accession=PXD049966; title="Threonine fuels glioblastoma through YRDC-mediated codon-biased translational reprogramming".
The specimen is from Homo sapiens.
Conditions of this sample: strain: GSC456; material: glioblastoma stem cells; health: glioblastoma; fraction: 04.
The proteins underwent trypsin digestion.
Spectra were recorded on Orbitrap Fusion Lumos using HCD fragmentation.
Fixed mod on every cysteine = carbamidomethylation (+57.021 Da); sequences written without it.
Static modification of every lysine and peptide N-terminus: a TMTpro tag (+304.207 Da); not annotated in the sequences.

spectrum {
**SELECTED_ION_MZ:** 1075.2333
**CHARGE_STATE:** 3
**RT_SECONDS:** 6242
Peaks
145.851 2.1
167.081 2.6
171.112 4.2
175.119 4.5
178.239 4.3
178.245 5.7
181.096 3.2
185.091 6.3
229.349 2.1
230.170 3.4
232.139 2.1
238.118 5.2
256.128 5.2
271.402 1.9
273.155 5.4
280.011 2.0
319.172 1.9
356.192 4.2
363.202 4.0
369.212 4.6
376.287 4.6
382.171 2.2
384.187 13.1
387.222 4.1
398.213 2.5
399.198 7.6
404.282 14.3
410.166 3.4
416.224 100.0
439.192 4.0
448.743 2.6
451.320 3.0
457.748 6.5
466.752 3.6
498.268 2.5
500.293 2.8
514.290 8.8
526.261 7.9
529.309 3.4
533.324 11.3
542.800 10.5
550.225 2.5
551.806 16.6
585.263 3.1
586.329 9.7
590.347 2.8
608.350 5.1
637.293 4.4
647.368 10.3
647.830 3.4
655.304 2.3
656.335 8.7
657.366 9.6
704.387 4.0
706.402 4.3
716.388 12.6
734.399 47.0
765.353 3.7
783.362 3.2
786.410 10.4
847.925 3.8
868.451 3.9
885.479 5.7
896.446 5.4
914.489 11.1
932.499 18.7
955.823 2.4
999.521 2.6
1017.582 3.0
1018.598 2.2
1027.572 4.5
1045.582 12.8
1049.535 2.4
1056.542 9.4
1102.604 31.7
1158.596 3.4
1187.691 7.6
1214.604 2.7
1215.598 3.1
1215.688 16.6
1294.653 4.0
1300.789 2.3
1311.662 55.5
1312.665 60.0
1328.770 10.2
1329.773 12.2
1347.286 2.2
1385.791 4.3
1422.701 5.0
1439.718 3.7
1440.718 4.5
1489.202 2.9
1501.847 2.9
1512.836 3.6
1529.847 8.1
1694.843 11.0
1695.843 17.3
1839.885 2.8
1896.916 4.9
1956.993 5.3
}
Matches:
1) VEGGSPTLGLLGGSPSAQPGTGNVEAGIPSGR [almost certain, 99%]
Mods: only the fixed ones
Calculated monoisotopic mass: 3222.6805 Da
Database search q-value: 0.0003
From protein: Inositol-trisphosphate 3-kinase B (ITPKB, P27987)
Residues: 443-474
Species: Homo sapiens
Neutral mass: 3222.678 Da
Order taken from the database: P6-T7, G13-S14, P15-A17, G20-T21
Assigned peaks:
  167.081 internal SP-H2O
  171.112 internal LG
  175.119 y1
  185.091 internal SP
  232.139 y2
  238.118 internal PSA-H2O
  256.128 internal PSA
  319.172 y3
  369.212 internal PTLG
  376.287 a1
  384.187 internal PSAQ
  398.213 y4-H2O
  399.198 y4-NH3
  404.282 b1
  416.224 y4
  526.261 internal PGTGNV
  529.309 y5
  533.324 b2
  586.329 y6
  590.347 b3
  647.368 b4
  656.335 y14^2
  657.366 y7
  706.402 a5
  716.388 b5-H2O
  734.399 b5
  786.410 y8
  847.925 y18^2
  868.451 y9-NH3
  885.479 y9
  914.489 b7-H2O
  932.499 b7
  999.521 y10
  1017.582 a8
  1027.572 b8-H2O
  1045.582 b8
  1056.542 y11
  1102.604 b9
  1187.691 a10
  1214.604 y13
  1215.598 y13 M+1
  1215.688 b10
  1311.662 y14
  1312.665 y14 M+1
  1328.770 b11
  1329.773 b11 M+1
  1385.791 b12
  1422.701 y15-NH3
  1439.718 y15
  1440.718 y15 M+1
  1501.847 a14
  1529.847 b14
  1694.843 y18
  1695.843 y18 M+1